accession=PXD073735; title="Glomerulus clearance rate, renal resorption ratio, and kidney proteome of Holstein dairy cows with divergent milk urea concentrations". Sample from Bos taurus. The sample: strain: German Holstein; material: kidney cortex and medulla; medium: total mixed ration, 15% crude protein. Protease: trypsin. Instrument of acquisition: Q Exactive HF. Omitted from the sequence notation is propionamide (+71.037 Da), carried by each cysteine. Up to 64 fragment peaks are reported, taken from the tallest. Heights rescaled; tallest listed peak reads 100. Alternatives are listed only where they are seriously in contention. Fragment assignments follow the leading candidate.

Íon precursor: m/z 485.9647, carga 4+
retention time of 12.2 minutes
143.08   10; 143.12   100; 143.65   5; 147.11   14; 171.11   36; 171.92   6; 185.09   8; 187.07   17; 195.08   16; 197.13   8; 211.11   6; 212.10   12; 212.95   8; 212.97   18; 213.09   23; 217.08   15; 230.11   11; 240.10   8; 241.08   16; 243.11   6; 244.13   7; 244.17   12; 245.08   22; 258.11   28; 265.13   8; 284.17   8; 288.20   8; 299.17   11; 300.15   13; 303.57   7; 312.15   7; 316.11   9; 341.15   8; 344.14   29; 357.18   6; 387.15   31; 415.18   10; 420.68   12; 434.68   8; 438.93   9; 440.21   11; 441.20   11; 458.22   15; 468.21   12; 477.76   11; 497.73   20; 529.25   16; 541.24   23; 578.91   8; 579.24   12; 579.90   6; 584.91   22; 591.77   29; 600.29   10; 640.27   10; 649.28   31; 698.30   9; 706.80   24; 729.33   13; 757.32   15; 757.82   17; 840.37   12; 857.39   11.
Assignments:
m/z 147.11: y1 +K
m/z 284.17: y2 +H
m/z 458.22: y3 +C
m/z 265.13: y4²⁺ +A
m/z 600.29: y5 +A
m/z 729.33: y6 +E
m/z 857.39: y7 +Q
m/z 497.73: y8²⁺ +H
m/z 541.24: y9²⁺ +S
m/z 591.77: y10²⁺ +T
m/z 649.28: y11²⁺ +D
m/z 757.32: y13²⁺ +TD
m/z 468.21: y16⁴⁺ +VQE
m/z 171.11: b2 +AV
m/z 299.17: b3 +Q
m/z 529.25: b5 +ET
m/z 706.80: b13²⁺
m/z 441.20: y3-NH3
m/z 840.37: y7-NH3
m/z 420.68: y7-NH3²⁺
m/z 640.27: y11-H2O²⁺
m/z 698.30: b13-NH3²⁺
m/z 143.12: a2
m/z 143.08: AA internal
m/z 217.08: TD internal
m/z 230.11: QE-CO internal
m/z 240.10: QE-H2O internal
m/z 258.11: QE internal
m/z 757.82: y13²⁺ M+1
Best match: AVQETDDTSHQEAACHK (prob. 0.99)
Modified residues: only the fixed ones; Molecular formula: C77H121N25O32S; Explained intensity: 57%; Bonds covered: 16 of 16; From protein: Alpha-1-antiproteinase (SERPINA1, P34955); Protein positions: 31-47; Organism: Bos taurus; Observed mass: 1939.830 Da; Cleavage: one end was not made by the enzyme